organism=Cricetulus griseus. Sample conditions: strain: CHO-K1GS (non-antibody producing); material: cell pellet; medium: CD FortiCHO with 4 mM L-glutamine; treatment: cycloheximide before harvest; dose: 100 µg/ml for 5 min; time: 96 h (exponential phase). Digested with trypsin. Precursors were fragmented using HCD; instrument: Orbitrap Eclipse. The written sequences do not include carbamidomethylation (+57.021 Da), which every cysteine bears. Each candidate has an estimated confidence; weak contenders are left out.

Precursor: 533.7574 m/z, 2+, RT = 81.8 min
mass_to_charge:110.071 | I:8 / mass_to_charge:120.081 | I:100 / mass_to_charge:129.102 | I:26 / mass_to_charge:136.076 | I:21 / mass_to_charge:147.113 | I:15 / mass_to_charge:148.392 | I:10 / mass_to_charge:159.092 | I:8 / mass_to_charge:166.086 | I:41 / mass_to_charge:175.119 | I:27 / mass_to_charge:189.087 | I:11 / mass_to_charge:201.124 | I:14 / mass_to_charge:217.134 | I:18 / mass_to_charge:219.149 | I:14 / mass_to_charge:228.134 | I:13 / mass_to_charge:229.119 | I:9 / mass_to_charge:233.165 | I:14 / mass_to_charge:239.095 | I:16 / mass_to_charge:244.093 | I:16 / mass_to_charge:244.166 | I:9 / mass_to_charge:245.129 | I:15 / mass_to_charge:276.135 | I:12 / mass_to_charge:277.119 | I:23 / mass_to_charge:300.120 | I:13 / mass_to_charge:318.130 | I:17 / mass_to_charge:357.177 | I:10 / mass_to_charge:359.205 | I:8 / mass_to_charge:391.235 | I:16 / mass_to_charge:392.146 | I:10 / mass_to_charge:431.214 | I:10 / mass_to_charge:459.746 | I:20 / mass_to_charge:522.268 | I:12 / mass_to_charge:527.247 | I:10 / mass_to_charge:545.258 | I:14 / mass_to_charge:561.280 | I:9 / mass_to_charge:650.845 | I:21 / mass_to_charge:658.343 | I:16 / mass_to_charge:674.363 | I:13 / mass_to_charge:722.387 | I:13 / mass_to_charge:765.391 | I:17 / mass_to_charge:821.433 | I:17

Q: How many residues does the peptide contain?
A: 9 residues.

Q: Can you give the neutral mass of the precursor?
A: Subtract 1.00728 from the m/z and multiply the result by 2: 1065.500 Da.

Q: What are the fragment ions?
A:
| m/z | ion |
|---|---|
| 120.081 | Imm-F |
| 166.086 | y(1) |
| 277.119 | y(2)-NH3 |
| 318.130 | b(3) |
| 658.343 | b(6) |
| 545.258 | b(5) |
| 300.120 | b(3)-H2O |
| 276.135 | y(2)-H2O |
| 189.087 | b(2) |
| 392.146 | y(3)-NH3 |
| 527.247 | b(5)-H2O |
| 431.214 | b(4) |
| 357.177 | ELN internal |

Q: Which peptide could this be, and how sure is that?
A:
1. TSELNLDQF, 99%